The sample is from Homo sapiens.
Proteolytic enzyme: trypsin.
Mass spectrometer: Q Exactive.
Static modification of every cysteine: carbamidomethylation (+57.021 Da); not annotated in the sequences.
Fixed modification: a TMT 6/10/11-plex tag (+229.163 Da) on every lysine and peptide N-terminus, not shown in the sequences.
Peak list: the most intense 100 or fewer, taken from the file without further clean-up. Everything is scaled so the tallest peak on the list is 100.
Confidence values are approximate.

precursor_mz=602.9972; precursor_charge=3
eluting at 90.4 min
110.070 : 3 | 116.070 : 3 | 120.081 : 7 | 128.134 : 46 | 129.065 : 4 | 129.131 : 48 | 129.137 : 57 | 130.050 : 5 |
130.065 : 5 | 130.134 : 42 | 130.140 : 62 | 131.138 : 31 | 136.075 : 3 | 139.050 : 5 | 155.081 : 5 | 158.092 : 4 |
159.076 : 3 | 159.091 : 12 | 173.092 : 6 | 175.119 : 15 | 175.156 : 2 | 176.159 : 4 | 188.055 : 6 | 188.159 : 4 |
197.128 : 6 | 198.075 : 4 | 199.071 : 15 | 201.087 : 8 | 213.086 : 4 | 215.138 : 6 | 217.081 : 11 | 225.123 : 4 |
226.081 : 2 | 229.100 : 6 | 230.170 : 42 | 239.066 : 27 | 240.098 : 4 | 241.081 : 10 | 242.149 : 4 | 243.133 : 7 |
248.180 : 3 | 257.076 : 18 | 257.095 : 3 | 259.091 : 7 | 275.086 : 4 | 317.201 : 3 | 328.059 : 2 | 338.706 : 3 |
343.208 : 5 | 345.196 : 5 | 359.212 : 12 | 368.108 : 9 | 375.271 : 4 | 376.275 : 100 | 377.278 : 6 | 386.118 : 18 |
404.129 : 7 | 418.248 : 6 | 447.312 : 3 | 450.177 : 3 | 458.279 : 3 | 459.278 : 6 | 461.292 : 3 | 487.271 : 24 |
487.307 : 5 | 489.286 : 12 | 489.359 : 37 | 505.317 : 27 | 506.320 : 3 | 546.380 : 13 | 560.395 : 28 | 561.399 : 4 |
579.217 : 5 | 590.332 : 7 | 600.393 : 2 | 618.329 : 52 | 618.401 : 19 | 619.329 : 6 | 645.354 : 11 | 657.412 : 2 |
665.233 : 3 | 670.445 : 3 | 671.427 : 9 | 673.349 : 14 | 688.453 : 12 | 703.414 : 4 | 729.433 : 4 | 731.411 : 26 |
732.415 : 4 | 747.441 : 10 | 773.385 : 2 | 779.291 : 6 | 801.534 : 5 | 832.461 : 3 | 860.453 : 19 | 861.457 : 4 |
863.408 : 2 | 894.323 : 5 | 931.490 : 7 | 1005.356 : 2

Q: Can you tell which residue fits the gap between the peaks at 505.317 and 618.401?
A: Gap of 113.084 observed, consistent with residue mass 113.084 for leucine or isoleucine (L/I).

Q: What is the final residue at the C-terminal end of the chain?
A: Lysine (K)

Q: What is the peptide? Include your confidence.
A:
  STAELEAEELEK (99%)

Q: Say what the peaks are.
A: {"376.275": "y1+", "505.317": "y2+", "618.401": "y3+", "747.441": "y4+", "317.201": "b1+", "418.248": "b2+", "489.286": "b3+", "618.329": "b4+", "731.411": "b5+", "860.453": "b6+", "931.490": "b7+", "487.307": "y2-H2O+", "600.393": "y3-H2O+", "729.433": "y4-H2O+", "461.292": "a3+", "590.332": "a4+", "703.414": "a5+", "832.461": "a6+", "230.170": "whole tag", "128.134": "reporter ion", "129.131": "reporter ion", "129.137": "reporter ion", "130.134": "reporter ion", "130.140": "reporter ion", "131.138": "reporter ion", "377.278": "y1+ M+1", "506.320": "y2+ M+1", "619.329": "b4+ M+1", "732.415": "b5+ M+1", "861.457": "b6+ M+1"}
Apparently also in the isolation window: EQWIQDAEECDR, 3+, precursor 603.28. Ions: y1+ 175.119, y3+ 450.177, b2+ 487.271, y4+ 579.217, b3+ 673.349, y6+ 779.291, y7+ 894.323